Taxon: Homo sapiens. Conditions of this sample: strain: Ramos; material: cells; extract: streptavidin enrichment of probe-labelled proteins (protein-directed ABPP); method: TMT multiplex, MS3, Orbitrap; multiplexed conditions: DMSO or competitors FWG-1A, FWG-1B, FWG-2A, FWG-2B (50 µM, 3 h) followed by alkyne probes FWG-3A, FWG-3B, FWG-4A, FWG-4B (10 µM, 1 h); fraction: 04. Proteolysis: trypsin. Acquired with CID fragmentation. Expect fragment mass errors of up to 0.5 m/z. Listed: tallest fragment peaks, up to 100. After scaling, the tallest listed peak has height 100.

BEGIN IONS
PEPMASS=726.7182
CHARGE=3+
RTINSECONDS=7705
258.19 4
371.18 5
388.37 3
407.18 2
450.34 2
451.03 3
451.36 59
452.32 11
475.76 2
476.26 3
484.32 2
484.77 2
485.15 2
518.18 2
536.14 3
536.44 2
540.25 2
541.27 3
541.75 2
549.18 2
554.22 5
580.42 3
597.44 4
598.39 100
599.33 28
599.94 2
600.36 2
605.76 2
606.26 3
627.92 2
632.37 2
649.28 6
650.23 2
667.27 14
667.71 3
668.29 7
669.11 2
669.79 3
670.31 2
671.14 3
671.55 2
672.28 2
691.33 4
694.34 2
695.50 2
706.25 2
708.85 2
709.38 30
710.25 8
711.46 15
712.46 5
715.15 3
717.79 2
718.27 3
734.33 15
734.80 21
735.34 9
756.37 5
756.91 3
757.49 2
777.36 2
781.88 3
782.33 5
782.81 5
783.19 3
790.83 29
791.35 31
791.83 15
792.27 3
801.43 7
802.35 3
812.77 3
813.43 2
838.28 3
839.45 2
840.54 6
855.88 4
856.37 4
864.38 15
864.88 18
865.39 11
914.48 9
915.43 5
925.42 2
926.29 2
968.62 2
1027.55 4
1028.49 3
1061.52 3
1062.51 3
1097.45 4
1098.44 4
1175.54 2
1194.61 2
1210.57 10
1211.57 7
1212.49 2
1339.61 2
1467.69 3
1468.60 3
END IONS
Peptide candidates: {"MSSTFIGNSTAIQELFK[+304.2071]": "99%"}
Formula: C91[13C]7H157N21[15N]2O30S
Theoretical neutral mass: 2177.1363 Da
Mass error: -1.6 ppm
Matched intensity: 54%
Bond coverage: 11 of 16
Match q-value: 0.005
Organism: Homo sapiens
Neutral mass: 2177.133 Da
Order taken from the database: M1-T4, G7-N8, T10-A11
Explained peaks:
451.36: y1
598.39: y2
711.46: y3
840.54: y4
968.62: y5
756.37: y11²⁺
407.18: b4
554.22: b5
667.27: b6
838.28: b8
925.42: b9
1097.45: b11
1210.57: b12
605.76: b12²⁺
669.79: b13²⁺
1467.69: b14
734.80: b14²⁺
791.35: b15²⁺
864.88: b16²⁺
580.42: y2-H2O
649.28: b6-H2O
452.32: y1 iso1
599.33: y2 iso1
650.23: b6-H2O iso1
712.46: y3 iso1
839.45: b8 iso1
1098.44: b11 iso1
1211.57: b12 iso1
1468.60: b14 iso1